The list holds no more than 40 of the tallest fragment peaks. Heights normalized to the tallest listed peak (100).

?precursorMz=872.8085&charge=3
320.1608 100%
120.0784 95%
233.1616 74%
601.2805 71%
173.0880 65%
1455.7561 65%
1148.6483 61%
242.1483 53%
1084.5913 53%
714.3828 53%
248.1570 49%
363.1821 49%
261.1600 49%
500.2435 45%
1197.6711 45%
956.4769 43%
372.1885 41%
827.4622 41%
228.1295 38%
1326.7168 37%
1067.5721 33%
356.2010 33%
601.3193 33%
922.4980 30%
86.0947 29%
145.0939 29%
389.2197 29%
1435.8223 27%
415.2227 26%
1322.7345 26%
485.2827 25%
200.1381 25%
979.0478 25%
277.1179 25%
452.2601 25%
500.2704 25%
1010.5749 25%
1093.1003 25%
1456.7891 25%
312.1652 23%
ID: TAFLLNIQLFEELQELLTHDTK
Confidence: 90%
Alternative assignments: none
Modifications: none | Calculated mass: 2615.3847 Da | Precursor error: +7.3 ppm | Source protein: Heme oxygenase 1 (HMOX1, P09601) | Location: 205-226 | Taxon: Homo sapiens | Order not shown by the fragments: T1-F3, L4-F10, L13-E15, L17-T18, T21-K22
Assigned peaks: b3 (320.1608), Imm-F (120.0784), y12 (1455.7561), y6 (714.3828), y2 (248.1570), y3 (363.1821), y4 (500.2435), y10 (1197.6711), y7 (827.4622), Imm-L/I (86.0947), internal QLF (389.2197)

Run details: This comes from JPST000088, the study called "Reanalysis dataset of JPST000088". The origin of the sample is Homo sapiens. Proteins were proteolysed with trypsin. The instrument was TripleTOF 5600.